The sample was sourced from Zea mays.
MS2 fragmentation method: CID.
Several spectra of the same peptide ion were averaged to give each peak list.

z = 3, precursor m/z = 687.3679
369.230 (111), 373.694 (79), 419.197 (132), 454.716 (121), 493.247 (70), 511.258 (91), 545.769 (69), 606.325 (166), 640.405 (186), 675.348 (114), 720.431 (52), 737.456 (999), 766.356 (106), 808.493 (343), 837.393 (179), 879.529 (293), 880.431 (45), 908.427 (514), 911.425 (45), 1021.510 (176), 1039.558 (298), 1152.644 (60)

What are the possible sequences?
HALGGGLC(cam)AAIC(cam)AAPPLALAR
Conf.: 99%

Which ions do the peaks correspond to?
369.230	y7^2+
419.197	b9^2+
454.716	b10^2+
493.247	b6
511.258	b11^2+
606.325	b7
640.405	y6
720.431	y7-NH3
737.456	y7
766.356	b8
808.493	y8
837.393	b9
879.529	y9
880.431	a10
908.427	b10
1021.510	b11
1039.558	y10
1152.644	y11

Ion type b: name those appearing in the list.
b6, b7, b8, b9, b10 and b11.

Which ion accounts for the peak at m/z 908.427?
m/z 908.427, ion b10, the first 10 residues (HALGGGLCAA), charge 1+.

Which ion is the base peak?
The peak at m/z 737.456 is y7: the last 7 residues (PPLALAR), charge 1+.

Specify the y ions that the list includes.
y6, y7, y8, y9, y10 and y11.